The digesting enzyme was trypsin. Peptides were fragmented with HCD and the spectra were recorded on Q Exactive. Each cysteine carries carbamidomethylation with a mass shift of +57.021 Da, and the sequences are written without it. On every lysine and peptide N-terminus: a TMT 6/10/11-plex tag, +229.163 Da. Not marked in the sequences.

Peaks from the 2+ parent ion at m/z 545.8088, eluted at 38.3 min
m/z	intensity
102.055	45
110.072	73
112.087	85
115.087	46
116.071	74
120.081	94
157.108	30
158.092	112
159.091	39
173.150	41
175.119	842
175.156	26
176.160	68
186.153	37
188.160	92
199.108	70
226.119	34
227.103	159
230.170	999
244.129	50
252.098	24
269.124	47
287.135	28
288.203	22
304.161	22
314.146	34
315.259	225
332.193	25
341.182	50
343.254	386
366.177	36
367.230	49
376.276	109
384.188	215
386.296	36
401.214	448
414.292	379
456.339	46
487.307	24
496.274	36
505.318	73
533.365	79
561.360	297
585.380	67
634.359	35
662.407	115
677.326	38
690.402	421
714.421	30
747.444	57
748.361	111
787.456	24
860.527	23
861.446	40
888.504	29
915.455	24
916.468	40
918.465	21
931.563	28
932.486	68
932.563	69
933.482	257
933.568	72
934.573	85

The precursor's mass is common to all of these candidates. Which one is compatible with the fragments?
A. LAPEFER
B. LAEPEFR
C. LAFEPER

LAFEPER, candidate C.

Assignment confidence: confident, 99%
Assignments:
| m/z | ion |
|---|---|
| 102.055 | E immonium |
| 112.087 | R-NH3 immonium |
| 120.081 | F immonium |
| 157.108 | y1-H2O |
| 158.092 | y1-NH3 |
| 175.119 | y1 |
| 199.108 | int EP-CO |
| 227.103 | int EP |
| 230.170 | intact tag |
| 287.135 | y2-NH3 |
| 304.161 | y2 |
| 315.259 | a1 |
| 343.254 | b1 |
| 384.188 | y3-NH3 |
| 386.296 | a2 |
| 401.214 | y3 |
| 414.292 | b2 |
| 533.365 | a3 |
| 561.360 | b3 |
| 662.407 | a4 |
| 677.326 | y5 |
| 690.402 | b4 |
| 748.361 | y6 |
| 787.456 | b5 |